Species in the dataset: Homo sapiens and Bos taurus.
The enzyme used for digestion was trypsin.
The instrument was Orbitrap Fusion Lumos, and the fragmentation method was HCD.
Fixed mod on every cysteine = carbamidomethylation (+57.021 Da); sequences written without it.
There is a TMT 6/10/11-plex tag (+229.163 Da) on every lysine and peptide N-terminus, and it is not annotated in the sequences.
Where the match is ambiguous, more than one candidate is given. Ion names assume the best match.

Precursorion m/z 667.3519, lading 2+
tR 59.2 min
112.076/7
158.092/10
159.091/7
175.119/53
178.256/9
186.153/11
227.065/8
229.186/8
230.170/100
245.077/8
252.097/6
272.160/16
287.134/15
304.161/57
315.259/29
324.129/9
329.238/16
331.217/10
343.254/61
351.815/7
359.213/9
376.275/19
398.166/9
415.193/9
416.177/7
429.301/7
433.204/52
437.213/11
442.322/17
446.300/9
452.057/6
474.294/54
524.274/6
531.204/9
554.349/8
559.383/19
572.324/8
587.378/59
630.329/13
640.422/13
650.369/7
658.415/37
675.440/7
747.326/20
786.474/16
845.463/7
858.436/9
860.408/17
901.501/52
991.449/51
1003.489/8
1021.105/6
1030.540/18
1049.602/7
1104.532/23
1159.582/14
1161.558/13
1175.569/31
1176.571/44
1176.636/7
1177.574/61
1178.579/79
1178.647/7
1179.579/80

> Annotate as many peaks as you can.
y1 +R (175.119), y2 +E (304.161), y3 +E (433.204), y6 +AQD (747.326), y7 +L (860.408), y8 +M (991.449), b1 +L (343.254), b2 +M (474.294), b3 +L (587.378), b4 +A (658.415), b5 +Q (786.474), b6 +D (901.501), b7 +E (1030.540), b8 +E (1159.582), y1-NH3 (158.092), y2-NH3 (287.134), y3-H2O (415.193), y3-NH3 (416.177), y4-NH3 (531.204), a1 (315.259), a2 (446.300), a3 (559.383), DE-H2O internal (227.065), DE internal (245.077), whole tag (230.170)

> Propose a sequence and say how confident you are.
LMLAQDEER 0.99

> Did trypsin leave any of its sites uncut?
Count: 0.

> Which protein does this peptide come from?
Exportin-T (XPOT, O43592, Homo sapiens), residues 635 to 643; it is shared, with other genes numbering 1.

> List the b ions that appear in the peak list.
b1, b2, b3, b4, b5, b6, b7 and b8.

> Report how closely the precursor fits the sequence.
Referenced to the computed m/z of 667.3528, the error is -1.3 ppm.